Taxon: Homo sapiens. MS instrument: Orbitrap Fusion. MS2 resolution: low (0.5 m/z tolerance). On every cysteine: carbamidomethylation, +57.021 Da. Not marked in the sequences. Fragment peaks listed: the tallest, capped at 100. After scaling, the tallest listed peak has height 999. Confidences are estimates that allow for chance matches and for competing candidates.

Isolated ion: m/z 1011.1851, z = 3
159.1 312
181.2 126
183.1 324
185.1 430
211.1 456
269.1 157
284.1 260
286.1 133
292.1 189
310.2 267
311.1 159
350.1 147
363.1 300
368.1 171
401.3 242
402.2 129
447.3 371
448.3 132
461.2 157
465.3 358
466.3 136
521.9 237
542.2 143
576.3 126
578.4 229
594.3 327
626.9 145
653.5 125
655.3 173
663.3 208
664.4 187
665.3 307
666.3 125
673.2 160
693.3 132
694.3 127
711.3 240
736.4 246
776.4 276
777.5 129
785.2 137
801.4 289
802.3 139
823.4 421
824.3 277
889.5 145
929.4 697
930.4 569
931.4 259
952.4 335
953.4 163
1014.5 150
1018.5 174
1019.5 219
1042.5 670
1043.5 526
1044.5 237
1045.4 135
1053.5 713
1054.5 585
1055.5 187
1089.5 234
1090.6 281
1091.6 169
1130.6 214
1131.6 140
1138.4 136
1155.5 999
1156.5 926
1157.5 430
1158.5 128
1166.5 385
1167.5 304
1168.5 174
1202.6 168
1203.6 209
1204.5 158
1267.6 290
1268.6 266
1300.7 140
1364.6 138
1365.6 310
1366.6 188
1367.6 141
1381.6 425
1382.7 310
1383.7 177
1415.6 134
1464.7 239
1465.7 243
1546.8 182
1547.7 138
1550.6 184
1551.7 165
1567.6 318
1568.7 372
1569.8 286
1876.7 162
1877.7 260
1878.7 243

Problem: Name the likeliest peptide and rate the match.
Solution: HMVSSMQQILPIVWNTLTESAAFYVR[+10.0083]
Estimated probability: 99%
Next best: nothing close

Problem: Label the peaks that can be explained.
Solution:
y1+ 185.1
y2+ 284.1
y3+ 447.3
y4+ 594.3
y5+ 665.3
y6+ 736.4
y7+ 823.4
y8+ 952.4
y9+ 1053.5
y10+ 1166.5
y11+ 1267.6
y12+ 1381.6
y13+ 1567.6
b2+ 269.1
b3+ 368.1
b5+ 542.2
b6+ 673.2
b7+ 801.4
b7++ 401.3
b8+ 929.4
b8++ 465.3
b9+ 1042.5
b9++ 521.9
b10+ 1155.5
b10++ 578.4
b11++ 626.9
b12+ 1365.6
b13+ 1464.7
y4-H2O+ 576.3
y12-NH3+ 1364.6
b3-H2O+ 350.1
b6-H2O+ 655.3
a9+ 1014.5
Imm-W 159.1
y3+ M+1 448.3
y5+ M+1 666.3
b7+ M+1 802.3
y7+ M+1 824.3
y8+ M+1 953.4
b9+ M+1 1043.5
y9+ M+1 1054.5
y10+ M+1 1167.5
y11+ M+1 1268.6
b12+ M+1 1366.6
y12+ M+1 1382.7
b13+ M+1 1465.7
y13+ M+1 1568.7

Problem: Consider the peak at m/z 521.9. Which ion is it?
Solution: Ion b9++ is the peak at m/z 521.9: the first 9 residues (HMVSSMQQI), charge 2+.